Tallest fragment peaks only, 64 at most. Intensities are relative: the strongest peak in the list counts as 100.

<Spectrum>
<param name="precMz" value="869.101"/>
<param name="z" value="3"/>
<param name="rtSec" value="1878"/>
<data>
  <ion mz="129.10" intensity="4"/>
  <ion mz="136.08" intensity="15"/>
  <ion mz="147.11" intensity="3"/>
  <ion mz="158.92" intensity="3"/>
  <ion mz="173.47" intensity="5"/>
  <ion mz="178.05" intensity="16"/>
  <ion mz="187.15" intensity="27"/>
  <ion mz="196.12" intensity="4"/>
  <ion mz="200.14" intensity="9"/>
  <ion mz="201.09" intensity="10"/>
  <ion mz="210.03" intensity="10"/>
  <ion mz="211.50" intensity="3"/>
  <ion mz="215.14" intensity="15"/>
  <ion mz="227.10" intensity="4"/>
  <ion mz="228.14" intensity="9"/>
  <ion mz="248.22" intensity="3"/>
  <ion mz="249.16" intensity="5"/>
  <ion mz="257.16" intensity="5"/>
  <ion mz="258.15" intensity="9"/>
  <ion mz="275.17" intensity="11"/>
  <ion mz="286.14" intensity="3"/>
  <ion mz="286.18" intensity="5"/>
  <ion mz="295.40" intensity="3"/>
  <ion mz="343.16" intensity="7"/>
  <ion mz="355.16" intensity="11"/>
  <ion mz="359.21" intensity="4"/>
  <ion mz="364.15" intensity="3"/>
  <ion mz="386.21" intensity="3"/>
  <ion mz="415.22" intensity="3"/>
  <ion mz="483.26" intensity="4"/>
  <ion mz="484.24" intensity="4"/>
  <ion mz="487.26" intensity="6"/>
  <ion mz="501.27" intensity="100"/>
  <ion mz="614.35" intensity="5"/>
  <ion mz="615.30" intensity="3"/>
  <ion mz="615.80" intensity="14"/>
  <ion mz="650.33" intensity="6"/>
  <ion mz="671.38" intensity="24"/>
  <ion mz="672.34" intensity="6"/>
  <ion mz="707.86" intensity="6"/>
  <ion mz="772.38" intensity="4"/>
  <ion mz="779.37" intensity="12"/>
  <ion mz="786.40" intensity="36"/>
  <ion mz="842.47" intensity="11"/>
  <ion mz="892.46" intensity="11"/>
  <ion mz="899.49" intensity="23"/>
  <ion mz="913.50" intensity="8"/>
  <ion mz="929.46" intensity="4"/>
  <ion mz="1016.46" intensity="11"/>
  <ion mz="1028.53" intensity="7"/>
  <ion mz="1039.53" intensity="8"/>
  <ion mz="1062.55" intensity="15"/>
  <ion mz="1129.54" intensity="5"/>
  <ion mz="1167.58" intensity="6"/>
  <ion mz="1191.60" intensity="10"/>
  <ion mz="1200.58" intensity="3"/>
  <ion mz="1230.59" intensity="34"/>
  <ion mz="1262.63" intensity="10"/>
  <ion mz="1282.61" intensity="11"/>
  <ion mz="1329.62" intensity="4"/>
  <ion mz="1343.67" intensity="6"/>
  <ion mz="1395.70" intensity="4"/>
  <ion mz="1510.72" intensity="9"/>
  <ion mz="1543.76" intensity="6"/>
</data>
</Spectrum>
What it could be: {"TIAEAEKVADSDIAEYLDGLPEQK": "confident, 99%"}
Calculated mass: 2604.2807 Da; Matched intensity: 72%; Cleavages seen: 18 of 23; Species: Kuenenia stuttgartiensis; Measured neutral mass: 2604.281 Da; Stretches of unproven order: T1-I2, A5-E6, K7-V8, S11-D12, P21-E22
What each peak is: 129.10 y1-H2O | 136.08 imm(Y) | 147.11 y1 | 187.15 a2 | 201.09 internal-AE | 215.14 b2 | 227.10 internal-PE | 257.16 y2-H2O | 258.15 y2-NH3 | 275.17 y2 | 286.14 internal-VAD | 286.18 b3 | 355.16 internal-PEQ | 364.15 internal-AEY | 386.21 y3-H2O | 415.22 b4 | 483.26 y4-H2O | 484.24 y4-NH3 | 501.27 y4 | 614.35 y5 | 615.30 b6 | 615.80 b12 2+ | 671.38 y6 | 672.34 b13 2+ | 707.86 b14 2+ | 772.38 b15 2+ | 786.40 y7 | 842.47 b8 | 899.49 y8 | 913.50 b9 | 1028.53 b10 | 1062.55 y9 | 1191.60 y10 | 1230.59 b12 | 1262.63 y11 | 1343.67 b13 | 1543.76 b15

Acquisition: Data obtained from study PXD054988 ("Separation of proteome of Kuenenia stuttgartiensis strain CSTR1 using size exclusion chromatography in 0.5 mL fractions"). The sample analysed here came from Candidatus Kuenenia stuttgartensis. French press lysis, SEC (Superdex 200, 100 mM ammonium bicarbonate), GAPDH internal standard, DTT/IAA, trypsin digestion, C18 desalting, nano-LC-MS/MS on Orbitrap Fusion, 60 min gradient. Recorded for this sample: run type: fraction series; strain: CSTR1; material: cell extract; extract: size exclusion fraction F18 (0.5 mL); fraction: F18. The proteins underwent trypsin digestion. Precursors were fragmented using HCD; instrument: Orbitrap Fusion.